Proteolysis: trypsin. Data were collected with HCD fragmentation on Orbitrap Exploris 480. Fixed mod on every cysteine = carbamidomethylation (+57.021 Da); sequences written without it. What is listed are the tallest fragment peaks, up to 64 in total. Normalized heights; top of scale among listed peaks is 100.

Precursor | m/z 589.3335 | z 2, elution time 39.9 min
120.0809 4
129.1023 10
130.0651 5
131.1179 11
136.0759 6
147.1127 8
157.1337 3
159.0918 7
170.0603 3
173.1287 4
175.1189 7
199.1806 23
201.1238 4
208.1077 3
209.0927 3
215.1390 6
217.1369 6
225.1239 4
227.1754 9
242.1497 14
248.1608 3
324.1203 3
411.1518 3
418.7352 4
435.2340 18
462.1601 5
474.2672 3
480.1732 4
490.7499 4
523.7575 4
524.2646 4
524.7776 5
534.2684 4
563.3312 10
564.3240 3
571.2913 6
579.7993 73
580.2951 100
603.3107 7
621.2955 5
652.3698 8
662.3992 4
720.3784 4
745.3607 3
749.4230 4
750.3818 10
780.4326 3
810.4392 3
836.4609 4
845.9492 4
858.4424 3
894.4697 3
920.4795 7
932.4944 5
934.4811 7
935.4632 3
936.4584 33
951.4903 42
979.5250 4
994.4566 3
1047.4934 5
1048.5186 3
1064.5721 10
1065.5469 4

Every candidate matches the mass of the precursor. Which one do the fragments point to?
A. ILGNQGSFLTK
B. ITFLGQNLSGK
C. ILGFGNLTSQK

Best fit: A

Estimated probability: 99%
Annotated peaks: 147.1127 y1, 248.1608 y2, 652.3698 y6, 780.4326 y7, 894.4697 y8, 951.4903 y9, 1064.5721 y10, 227.1754 b2, 129.1023 y1-H2O, 199.1806 a2, 120.0809 immonium F